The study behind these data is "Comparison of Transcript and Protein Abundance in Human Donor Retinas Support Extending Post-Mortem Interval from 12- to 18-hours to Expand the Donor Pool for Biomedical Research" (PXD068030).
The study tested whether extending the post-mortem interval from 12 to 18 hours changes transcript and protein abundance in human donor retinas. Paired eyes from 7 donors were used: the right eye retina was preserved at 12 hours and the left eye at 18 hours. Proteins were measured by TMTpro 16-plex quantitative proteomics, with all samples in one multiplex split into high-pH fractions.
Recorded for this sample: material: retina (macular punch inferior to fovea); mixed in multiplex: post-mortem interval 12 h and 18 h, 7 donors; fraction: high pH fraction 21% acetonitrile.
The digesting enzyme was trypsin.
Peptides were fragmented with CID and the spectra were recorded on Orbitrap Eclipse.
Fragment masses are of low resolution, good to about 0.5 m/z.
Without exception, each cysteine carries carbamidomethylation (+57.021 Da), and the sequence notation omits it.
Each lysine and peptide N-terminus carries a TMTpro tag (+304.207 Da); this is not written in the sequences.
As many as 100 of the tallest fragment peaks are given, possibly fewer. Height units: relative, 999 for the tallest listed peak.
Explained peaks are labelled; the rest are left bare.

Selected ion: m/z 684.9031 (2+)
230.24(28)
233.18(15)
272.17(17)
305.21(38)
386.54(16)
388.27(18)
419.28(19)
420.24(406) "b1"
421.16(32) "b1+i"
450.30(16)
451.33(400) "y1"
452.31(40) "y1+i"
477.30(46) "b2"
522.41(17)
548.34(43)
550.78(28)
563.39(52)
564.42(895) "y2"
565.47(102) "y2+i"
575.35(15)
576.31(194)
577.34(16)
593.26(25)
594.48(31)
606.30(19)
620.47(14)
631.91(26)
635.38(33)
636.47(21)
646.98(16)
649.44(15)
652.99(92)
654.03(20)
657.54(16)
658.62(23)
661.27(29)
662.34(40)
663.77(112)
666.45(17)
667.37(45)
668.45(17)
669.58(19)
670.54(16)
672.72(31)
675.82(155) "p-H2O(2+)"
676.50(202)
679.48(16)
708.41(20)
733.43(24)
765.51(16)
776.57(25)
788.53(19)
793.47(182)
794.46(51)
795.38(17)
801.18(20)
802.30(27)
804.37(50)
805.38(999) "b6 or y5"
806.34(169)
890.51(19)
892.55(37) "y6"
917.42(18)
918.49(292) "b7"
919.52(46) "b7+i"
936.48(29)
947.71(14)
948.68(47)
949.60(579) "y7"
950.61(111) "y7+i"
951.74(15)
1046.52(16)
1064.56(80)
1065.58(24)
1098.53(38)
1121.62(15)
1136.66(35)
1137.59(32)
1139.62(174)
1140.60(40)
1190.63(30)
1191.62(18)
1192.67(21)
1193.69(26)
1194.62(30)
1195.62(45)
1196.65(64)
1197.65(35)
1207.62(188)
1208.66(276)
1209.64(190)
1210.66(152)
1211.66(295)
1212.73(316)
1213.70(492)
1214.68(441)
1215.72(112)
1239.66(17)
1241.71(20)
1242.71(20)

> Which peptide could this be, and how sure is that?
1. DGSSGPLK, 85%
2. other, 15%

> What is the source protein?
Hephaestin (HEPH, Q9BQS7), residues 143 to 150.